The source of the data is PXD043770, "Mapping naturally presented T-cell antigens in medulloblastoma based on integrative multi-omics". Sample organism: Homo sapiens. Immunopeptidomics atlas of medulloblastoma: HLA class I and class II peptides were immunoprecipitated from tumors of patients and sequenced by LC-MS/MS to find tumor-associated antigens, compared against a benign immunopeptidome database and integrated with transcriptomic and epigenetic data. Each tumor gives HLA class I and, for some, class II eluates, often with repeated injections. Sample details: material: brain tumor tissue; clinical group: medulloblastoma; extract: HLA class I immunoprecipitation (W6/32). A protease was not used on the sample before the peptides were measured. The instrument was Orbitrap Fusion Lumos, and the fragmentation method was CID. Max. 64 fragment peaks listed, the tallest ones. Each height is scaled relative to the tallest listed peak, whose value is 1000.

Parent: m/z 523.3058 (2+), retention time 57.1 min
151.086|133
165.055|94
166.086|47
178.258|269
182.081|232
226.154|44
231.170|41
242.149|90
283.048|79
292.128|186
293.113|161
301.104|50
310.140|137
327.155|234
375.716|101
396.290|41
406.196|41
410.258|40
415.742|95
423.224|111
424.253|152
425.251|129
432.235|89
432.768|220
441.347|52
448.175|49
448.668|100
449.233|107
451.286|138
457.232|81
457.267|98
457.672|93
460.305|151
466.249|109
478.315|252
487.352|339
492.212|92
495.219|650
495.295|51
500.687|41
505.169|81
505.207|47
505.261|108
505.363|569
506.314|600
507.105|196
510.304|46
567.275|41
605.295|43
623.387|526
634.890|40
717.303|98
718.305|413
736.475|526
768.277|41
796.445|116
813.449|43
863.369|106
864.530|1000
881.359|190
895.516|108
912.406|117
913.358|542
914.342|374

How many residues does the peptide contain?
9 residues in total.

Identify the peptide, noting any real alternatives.
KPNGLILQY - 99%

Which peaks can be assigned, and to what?
182.081 [y1], 226.154 [b2], 292.128 [y2-H2O], 293.113 [y2-NH3], 310.140 [y2], 406.196 [y3-NH3], 423.224 [y3], 424.253 [b8-NH3^2], 432.768 [b8^2], 495.295 [PNGLI internal], 510.304 [b5], 623.387 [b6], 736.475 [b7], 864.530 [b8]

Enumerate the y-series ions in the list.
y1, y2 and y3.

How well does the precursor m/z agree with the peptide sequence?
The error is +0.3 ppm, given a calculated m/z of 523.3057.

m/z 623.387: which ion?
The peak at m/z 623.387 is b6: the first 6 residues (KPNGLI), charge 1+.